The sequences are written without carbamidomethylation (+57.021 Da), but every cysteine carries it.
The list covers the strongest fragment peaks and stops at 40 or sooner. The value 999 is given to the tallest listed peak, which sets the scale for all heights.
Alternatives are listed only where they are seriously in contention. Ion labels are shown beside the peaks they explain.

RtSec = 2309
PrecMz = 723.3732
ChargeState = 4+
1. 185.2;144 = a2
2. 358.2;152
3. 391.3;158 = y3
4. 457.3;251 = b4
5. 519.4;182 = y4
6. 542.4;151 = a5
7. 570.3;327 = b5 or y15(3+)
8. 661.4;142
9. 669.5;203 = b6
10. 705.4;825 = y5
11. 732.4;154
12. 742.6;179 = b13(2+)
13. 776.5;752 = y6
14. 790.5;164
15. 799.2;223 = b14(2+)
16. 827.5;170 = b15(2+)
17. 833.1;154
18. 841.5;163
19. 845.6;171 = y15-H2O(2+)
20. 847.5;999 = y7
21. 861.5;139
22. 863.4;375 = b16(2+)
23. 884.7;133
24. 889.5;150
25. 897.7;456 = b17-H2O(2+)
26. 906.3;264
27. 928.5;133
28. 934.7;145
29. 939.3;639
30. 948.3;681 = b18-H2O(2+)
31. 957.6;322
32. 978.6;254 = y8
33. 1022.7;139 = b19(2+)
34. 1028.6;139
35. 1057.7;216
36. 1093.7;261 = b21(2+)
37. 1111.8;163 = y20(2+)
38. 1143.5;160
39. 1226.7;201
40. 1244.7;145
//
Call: VLDELVSEGKIHYLGASTMAAWQLMK
Estimated probability: 99%
Alternative assignments: none
Modifications: none
Elemental formula: C130H208N32O38S2
Calculated monoisotopic mass: 2889.4769 Da
Matched intensity: 66%
Residues whose order the peaks leave open: V1-E4, L5-V6, S7-Y13, S17-T18, L24-K26

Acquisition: Sample conditions: run type: fraction series; organism: Candidatus Nanohaloarchaeum antarcticus with Halorubrum lacusprofundi (enrichment co-culture); material: cells (whole cell protein extract); extract: SDS-PAGE gel slice, in-gel trypsin digest; fraction: gel slice below 52 kDa. Digestion of the proteins employed trypsin. The experiment used Orbitrap Fusion Lumos as its mass spectrometer. Expect fragment mass errors of up to 0.5 m/z.